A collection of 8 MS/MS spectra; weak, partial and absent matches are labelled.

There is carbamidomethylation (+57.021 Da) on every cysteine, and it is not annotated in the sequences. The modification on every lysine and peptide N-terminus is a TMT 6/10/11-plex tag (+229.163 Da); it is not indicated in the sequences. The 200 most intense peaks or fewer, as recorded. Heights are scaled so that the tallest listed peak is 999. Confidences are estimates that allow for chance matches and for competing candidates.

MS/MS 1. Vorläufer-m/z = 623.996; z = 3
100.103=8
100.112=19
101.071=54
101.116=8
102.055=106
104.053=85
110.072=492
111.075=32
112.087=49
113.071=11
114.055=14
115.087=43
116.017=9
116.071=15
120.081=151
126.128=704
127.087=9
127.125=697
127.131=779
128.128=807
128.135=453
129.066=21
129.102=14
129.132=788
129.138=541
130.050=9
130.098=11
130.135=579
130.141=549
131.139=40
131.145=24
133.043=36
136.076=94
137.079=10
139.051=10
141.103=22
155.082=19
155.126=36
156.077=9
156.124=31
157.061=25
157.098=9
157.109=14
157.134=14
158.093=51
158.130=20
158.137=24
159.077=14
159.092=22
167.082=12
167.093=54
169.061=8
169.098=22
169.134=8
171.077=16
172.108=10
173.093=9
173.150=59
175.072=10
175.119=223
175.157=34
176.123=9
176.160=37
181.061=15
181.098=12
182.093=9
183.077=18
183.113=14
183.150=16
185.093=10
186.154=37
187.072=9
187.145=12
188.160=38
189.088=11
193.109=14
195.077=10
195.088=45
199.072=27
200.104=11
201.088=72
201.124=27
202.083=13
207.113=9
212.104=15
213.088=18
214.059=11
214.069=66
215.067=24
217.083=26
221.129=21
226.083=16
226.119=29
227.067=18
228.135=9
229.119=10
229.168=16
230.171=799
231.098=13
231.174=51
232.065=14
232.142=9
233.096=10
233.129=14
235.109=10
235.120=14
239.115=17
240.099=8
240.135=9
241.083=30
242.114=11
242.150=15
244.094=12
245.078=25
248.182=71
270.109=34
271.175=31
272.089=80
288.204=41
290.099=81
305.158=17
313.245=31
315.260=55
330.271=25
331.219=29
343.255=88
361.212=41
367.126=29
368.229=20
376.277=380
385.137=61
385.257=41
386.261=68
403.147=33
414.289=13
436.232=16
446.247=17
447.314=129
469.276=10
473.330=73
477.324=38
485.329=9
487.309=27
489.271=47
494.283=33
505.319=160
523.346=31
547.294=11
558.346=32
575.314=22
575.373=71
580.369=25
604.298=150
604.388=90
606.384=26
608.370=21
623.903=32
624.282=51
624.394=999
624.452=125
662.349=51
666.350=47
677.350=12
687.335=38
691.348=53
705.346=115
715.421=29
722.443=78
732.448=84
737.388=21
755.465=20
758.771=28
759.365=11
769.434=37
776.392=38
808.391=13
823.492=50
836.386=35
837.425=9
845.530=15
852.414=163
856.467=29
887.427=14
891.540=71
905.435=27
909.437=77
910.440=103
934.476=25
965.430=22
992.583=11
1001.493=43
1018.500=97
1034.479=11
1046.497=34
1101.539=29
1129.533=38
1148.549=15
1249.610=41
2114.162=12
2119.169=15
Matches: no reliable match

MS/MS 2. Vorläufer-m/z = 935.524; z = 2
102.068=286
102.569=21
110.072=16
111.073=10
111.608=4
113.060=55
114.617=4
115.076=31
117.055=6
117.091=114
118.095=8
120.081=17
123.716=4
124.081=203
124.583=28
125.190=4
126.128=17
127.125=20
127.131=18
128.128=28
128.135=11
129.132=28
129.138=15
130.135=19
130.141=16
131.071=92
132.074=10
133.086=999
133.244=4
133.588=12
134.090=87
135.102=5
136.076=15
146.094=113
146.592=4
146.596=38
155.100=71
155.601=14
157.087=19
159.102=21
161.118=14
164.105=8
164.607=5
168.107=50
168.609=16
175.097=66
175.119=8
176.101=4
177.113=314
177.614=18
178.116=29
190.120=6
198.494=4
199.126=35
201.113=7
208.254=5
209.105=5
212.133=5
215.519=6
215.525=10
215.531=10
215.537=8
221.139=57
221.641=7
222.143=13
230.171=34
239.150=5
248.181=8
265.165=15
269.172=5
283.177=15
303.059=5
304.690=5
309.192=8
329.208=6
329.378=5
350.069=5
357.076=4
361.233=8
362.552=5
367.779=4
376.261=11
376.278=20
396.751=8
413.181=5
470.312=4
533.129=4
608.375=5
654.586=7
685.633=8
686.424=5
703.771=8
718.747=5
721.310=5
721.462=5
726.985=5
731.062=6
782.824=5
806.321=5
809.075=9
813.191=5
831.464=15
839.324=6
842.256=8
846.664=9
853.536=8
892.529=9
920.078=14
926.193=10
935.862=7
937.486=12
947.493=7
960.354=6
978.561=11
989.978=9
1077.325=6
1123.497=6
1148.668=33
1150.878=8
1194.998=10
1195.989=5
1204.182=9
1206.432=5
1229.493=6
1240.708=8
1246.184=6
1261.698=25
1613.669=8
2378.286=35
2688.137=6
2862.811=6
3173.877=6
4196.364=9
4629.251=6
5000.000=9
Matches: unassigned

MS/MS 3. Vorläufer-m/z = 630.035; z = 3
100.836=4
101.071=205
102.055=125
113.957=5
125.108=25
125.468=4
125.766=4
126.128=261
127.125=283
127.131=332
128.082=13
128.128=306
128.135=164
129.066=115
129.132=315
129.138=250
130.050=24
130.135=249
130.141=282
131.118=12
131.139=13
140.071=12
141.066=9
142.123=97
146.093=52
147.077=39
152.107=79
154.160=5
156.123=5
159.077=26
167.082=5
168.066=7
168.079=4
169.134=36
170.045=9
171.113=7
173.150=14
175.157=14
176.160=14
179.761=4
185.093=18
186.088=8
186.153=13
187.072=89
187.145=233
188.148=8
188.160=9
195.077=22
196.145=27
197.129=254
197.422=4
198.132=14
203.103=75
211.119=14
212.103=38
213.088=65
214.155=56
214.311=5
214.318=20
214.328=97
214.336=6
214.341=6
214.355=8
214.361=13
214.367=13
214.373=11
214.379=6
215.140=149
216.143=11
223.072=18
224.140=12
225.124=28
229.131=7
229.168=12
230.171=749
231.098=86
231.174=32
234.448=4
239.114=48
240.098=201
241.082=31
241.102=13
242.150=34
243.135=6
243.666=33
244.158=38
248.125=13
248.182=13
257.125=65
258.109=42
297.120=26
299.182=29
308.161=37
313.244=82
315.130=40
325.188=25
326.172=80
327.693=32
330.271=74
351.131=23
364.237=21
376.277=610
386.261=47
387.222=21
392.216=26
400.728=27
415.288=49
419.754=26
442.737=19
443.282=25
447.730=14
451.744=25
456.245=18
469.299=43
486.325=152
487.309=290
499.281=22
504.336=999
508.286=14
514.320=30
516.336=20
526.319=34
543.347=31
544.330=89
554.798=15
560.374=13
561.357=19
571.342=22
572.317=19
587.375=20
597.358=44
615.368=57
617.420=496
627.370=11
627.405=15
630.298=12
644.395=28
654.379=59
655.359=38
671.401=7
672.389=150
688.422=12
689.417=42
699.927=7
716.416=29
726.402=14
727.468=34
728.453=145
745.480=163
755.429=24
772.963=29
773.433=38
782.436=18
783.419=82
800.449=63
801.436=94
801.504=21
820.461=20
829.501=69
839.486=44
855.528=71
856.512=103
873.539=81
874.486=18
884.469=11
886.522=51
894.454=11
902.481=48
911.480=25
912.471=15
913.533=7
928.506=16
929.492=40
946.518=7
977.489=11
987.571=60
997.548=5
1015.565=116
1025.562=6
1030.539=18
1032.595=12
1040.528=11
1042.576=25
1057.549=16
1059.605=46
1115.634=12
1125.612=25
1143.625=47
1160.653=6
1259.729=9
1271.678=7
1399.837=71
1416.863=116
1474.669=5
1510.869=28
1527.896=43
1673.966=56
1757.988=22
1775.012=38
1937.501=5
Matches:
* SGLQREIEELQK (prob. 70%)
* another sequence or form (prob. 30%)
Assignments:
  101.071 imm(Q)
  102.055 imm(E)
  126.128 tag reporter
  127.125 tag reporter
  127.131 tag reporter
  128.128 tag reporter
  128.135 tag reporter
  129.132 tag reporter
  129.138 tag reporter
  130.135 tag reporter
  130.141 tag reporter
  131.139 tag reporter
  230.171 intact tag
  231.174 intact tag iso1
  244.158 y2-NH3++
  376.277 y1
  469.299 b3-H2O
  486.325 y2-H2O
  487.309 b3
  504.336 y2
  587.375 a4
  597.358 b4-H2O
  615.368 b4
  617.420 y3
  728.453 y4-H2O
  1125.612 b8-NH3
  1271.678 b9

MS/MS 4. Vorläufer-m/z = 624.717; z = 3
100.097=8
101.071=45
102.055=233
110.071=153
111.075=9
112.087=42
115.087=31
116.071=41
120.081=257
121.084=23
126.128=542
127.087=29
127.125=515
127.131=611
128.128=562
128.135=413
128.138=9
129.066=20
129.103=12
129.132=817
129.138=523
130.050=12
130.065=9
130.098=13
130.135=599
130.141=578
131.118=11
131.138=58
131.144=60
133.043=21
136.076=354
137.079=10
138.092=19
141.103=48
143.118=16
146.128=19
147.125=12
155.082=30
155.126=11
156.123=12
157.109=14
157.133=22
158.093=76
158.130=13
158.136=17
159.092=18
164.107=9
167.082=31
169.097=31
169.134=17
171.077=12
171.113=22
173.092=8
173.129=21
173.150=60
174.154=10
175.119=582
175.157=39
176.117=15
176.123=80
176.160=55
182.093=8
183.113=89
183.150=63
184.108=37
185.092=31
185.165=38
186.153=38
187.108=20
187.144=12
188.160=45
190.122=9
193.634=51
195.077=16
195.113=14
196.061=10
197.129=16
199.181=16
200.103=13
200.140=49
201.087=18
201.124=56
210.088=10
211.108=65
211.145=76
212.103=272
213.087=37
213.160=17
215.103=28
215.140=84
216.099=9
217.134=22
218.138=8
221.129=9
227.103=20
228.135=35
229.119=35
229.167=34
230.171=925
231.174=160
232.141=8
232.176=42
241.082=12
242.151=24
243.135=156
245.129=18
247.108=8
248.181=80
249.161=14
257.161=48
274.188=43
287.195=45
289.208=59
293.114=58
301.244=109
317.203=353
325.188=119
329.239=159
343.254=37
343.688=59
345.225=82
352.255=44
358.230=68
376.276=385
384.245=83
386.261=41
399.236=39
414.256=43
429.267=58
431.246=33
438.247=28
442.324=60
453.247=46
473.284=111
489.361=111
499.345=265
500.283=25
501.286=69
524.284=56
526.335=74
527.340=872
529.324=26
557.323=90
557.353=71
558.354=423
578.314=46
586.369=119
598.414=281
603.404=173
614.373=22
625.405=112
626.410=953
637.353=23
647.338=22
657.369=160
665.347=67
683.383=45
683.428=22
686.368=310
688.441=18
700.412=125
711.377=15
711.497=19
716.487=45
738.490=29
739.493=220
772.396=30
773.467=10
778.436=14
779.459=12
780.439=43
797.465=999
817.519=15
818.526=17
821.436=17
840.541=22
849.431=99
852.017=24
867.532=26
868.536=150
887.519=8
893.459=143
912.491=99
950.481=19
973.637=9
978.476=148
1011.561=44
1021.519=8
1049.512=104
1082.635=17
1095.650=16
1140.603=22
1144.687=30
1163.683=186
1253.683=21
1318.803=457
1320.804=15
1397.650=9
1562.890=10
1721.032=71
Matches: no peptide assigned

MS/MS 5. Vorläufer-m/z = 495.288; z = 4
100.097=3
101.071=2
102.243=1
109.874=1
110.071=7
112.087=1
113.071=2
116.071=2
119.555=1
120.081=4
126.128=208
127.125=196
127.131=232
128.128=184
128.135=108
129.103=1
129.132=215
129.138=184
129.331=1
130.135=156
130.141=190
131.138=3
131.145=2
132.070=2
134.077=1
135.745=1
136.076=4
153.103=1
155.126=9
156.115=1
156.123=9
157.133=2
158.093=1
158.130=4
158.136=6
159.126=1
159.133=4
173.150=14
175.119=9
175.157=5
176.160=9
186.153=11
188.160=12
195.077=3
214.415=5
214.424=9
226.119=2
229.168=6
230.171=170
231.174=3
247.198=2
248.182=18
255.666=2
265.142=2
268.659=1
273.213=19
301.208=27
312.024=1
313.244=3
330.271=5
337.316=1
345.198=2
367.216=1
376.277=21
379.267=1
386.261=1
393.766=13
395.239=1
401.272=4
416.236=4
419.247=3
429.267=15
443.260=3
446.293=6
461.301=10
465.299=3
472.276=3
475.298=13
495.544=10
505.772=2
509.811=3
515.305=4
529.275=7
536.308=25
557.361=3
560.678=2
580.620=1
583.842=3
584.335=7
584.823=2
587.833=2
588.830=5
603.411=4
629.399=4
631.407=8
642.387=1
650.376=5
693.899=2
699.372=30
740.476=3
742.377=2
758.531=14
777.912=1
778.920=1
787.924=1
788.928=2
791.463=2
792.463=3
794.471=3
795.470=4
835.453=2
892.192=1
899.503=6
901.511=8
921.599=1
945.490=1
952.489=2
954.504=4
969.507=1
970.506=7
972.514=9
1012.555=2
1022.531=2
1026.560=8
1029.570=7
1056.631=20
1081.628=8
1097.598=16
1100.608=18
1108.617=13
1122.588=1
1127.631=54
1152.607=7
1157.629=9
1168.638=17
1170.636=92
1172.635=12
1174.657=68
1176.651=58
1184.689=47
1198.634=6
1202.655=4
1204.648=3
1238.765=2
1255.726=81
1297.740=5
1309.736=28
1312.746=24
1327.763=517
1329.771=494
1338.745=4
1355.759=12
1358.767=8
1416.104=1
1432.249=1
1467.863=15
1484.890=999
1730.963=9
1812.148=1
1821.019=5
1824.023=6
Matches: no confident match

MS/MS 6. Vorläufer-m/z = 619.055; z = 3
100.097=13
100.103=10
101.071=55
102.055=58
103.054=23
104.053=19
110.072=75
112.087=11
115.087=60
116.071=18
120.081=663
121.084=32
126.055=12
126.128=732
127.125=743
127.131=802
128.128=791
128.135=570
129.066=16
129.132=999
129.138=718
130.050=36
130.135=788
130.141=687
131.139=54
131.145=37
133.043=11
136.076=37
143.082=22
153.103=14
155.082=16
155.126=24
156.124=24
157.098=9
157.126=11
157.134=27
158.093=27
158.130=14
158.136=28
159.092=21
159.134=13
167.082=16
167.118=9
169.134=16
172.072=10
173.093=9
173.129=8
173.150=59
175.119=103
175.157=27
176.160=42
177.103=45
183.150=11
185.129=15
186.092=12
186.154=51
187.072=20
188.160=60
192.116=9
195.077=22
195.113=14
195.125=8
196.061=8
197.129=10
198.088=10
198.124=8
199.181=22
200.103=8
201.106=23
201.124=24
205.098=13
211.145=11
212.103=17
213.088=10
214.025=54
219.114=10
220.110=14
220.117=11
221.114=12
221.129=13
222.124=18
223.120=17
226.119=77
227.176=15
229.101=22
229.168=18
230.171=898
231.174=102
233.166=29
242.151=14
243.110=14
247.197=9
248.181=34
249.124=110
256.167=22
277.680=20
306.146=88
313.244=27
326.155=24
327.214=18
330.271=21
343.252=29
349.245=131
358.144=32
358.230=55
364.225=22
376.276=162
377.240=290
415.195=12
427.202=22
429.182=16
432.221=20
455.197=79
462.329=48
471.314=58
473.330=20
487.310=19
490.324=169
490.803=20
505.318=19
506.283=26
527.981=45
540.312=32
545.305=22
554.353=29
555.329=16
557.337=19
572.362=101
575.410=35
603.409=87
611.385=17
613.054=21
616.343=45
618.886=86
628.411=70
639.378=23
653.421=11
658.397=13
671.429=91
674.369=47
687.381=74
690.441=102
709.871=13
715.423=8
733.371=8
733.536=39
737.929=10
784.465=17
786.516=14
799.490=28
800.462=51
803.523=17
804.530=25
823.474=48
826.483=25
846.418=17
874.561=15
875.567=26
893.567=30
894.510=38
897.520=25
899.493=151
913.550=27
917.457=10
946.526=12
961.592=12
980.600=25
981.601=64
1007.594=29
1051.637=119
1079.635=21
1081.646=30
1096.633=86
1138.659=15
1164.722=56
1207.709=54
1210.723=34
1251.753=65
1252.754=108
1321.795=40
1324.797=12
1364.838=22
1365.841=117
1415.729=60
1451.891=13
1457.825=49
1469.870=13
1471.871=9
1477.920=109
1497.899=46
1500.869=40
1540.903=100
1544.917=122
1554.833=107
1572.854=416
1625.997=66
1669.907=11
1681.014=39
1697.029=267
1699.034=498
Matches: no reliable match

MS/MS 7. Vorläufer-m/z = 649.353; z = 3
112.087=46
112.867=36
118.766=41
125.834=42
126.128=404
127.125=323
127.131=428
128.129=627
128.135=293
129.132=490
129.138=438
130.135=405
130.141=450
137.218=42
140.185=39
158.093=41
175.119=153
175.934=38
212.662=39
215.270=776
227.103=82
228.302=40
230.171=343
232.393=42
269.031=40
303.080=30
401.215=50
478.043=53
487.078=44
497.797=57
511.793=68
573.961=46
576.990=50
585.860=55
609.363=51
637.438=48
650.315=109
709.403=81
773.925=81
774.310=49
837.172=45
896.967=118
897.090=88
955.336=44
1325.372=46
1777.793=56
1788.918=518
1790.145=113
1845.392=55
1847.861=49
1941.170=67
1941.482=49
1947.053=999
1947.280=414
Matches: no reliable match

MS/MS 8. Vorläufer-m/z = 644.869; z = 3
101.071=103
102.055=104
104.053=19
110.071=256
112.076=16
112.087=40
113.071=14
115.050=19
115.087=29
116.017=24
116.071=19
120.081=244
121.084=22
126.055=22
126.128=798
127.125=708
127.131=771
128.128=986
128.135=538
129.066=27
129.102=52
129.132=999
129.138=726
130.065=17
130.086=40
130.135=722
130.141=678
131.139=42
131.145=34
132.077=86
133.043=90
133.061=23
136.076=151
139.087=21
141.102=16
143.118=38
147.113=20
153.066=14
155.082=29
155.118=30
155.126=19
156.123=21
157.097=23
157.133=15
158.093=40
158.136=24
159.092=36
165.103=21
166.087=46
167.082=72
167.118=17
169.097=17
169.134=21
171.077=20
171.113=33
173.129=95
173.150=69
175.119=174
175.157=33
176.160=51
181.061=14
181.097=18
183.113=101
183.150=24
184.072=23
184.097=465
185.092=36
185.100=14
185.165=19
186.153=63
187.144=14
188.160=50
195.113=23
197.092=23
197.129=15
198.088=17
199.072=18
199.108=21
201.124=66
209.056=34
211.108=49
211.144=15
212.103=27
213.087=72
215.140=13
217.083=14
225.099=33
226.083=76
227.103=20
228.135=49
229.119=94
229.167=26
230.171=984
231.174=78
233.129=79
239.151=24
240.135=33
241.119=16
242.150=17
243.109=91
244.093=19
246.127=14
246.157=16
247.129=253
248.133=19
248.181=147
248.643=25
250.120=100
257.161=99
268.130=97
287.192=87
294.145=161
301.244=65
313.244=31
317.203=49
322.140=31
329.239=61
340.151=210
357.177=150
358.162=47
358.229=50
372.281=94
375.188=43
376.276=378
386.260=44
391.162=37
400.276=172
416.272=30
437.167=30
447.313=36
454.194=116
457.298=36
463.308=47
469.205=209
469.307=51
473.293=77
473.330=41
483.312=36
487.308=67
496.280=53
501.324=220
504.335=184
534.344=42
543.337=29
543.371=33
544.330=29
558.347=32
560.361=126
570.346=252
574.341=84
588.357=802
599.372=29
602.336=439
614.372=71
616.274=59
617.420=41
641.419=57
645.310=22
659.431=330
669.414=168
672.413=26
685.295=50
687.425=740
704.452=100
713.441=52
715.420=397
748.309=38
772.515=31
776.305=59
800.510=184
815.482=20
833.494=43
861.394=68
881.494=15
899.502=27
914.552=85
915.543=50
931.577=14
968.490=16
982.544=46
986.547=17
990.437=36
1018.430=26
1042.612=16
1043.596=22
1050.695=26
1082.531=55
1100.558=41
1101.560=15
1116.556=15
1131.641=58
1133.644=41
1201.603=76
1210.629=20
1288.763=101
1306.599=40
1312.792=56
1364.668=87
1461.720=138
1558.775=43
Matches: unidentified

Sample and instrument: This sample is of Homo sapiens origin. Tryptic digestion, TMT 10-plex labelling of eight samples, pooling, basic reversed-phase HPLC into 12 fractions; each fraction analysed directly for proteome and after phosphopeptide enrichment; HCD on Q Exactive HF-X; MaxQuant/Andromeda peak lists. The enzyme used for digestion was trypsin. Instrument | Q Exactive HF-X. Note that fragments of known charge are reported as if singly charged.